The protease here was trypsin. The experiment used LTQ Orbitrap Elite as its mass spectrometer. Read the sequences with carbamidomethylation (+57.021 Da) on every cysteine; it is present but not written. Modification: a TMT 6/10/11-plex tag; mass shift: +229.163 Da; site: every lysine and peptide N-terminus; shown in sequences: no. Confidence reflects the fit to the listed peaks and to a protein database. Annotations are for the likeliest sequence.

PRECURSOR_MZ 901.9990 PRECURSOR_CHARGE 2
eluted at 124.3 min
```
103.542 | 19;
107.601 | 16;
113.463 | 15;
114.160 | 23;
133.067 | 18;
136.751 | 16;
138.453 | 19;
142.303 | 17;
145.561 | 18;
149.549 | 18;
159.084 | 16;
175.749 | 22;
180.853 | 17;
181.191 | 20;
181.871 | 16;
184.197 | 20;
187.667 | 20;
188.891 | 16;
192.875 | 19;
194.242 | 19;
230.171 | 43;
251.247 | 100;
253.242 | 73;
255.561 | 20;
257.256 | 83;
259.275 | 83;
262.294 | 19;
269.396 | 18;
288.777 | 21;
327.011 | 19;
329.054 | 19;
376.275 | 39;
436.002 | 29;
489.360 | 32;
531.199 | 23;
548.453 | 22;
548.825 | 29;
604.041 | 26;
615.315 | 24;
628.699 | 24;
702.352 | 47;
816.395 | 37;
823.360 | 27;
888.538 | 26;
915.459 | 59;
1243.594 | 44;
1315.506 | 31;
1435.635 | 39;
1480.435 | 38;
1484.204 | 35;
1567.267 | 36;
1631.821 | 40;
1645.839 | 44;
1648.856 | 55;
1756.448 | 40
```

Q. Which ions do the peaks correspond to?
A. {"y1 +K": 376.275, "y2 +I": 489.360, "y6": 888.538, "b4": 702.352, "b5 +N": 816.395, "b6 +V": 915.459, "b9 +AEQ": 1243.594, "intact tag": 230.171}

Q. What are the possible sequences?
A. DLEDNVAEQAIK 99%